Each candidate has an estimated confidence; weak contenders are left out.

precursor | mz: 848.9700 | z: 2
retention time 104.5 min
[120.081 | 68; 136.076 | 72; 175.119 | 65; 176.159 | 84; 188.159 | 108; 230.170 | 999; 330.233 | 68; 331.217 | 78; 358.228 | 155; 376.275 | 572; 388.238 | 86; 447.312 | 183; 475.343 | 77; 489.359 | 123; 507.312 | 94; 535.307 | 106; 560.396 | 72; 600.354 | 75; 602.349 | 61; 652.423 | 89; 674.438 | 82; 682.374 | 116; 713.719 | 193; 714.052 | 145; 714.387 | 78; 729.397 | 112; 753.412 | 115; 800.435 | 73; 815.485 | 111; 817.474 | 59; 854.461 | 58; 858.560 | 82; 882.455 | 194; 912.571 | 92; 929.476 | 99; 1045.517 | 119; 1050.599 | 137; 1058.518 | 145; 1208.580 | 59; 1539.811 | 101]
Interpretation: (+229.16)-TGFFAEYYLK(+229.16), confident, 99%
PTMs: a TMT 6/10/11-plex tag on the N-terminus and a TMT 6/10/11-plex tag on K10 | Formula: C78[13C]8H123N13[15N]2O20 | Precursor error: -1.4 ppm | Share of listed intensity explained: 57% | Backbone bonds with an ion: 9 of 9 | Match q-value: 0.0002 | Protein: SET and MYND domain containing, class 4, member 3 (Smyd4-3, A1Z8L3) | Position in protein: 9-18
Matched peaks: 120.081 (imm(F)) | 136.076 (imm(Y)) | 230.170 (tag ion) | 331.217 (b_1) | 376.275 (y_1) | 388.238 (b_2) | 489.359 (y_2) | 507.312 (a_3) | 535.307 (b_3) | 652.423 (y_3) | 682.374 (b_4) | 753.412 (b_5) | 815.485 (y_4) | 854.461 (a_6) | 882.455 (b_6) | 1045.517 (b_7) | 1208.580 (b_8)

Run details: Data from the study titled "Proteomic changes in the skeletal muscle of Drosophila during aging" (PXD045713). This one is from Drosophila melanogaster. Digestion of the proteins employed trypsin. Instrument: Orbitrap Fusion, HCD.